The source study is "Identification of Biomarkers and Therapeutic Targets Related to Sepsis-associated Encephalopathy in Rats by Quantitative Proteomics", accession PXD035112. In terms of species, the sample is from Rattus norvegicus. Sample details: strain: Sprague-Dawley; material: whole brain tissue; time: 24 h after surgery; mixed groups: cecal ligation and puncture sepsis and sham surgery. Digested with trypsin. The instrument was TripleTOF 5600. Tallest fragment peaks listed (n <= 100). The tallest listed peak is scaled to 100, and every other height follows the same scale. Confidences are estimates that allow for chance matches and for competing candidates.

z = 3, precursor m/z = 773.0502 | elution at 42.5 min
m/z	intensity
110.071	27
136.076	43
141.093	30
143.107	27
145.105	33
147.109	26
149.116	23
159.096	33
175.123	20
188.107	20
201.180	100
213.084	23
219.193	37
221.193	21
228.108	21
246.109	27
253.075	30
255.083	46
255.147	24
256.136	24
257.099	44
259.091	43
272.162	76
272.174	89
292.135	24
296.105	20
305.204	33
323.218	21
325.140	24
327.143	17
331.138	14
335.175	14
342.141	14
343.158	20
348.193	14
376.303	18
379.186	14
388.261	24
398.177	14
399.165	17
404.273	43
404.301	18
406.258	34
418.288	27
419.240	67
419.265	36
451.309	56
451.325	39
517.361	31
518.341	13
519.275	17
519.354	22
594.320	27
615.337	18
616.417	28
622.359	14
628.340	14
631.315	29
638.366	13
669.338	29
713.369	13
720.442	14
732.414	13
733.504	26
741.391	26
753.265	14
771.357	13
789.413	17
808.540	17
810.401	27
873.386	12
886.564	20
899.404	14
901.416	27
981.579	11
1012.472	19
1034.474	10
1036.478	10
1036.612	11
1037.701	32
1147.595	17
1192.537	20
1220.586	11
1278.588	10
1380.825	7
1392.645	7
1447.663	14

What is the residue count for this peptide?
Peptide length = 17 residues.

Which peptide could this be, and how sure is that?
[+304.2054]-TMGFC[+57.0215]YQILTEPNADPR, probability 99%

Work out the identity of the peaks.
272.174: y(2), 669.338: y(6), 335.175: y(6)^2, 899.404: y(8), 406.258: b(1), 594.320: b(3), 741.391: b(4), 901.416: b(5), 1192.537: b(7), 255.147: y(2)-NH3, 136.076: immonium Y